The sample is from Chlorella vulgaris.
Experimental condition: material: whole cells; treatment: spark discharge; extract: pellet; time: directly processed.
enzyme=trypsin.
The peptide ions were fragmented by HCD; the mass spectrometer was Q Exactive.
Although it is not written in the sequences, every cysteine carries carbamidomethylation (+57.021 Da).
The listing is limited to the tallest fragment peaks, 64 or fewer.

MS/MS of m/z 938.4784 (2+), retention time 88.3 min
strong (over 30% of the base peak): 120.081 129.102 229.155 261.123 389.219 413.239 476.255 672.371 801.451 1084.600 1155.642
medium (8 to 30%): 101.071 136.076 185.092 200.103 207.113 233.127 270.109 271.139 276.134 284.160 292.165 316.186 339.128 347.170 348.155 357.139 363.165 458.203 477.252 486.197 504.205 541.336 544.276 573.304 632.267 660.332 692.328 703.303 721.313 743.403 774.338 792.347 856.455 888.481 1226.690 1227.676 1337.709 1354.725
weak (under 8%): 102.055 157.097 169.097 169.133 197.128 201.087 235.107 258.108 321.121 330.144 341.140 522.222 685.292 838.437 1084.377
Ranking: {"EGTSFQAAPVSPYKPSPL": 0.99}
Modified residues: none
Chemical formula: C86H130N20O27
Error: +0.4 ppm
Matched intensity: 80%
Backbone bonds with an ion: 10 of 17
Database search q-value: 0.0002
Precursor neutral mass: 1874.942 Da
Fragment matches:
1084.600 y10+
229.155 y2+
389.219 internal-PYK
672.371 internal-PVSPYK
801.451 y7+
1155.642 y11+
413.239 y4+
261.123 internal-PY
120.081 immonium F
888.481 y8+
1226.690 y12+
703.303 b7-H2O+
136.076 immonium Y
541.336 y5+
292.165 internal-YK
774.338 b8-H2O+
276.134 internal-FQ
348.155 internal-SPY
233.127 internal-PY-CO
504.205 b5-H2O+
185.092 internal-SP
357.139 b4-H2O+
101.071 immonium Q
1354.725 y13+
200.103 internal-QA
573.304 internal-PYKPS
347.170 internal-FQA
632.267 b6-H2O+
284.160 internal-PVS
270.109 b3-H2O+
207.113 internal-SF-CO
363.165 internal-SFQ
792.347 b8+
271.139 internal-QAA
544.276 internal-PVSPY
721.313 b7+
1337.709 y13-NH3+
316.186 y3+
235.107 internal-SF
522.222 b5+
169.097 internal-AP
197.128 internal-PV
330.144 internal-SPY-H2O
169.133 internal-PV-CO
157.097 internal-SP-CO
102.055 a1+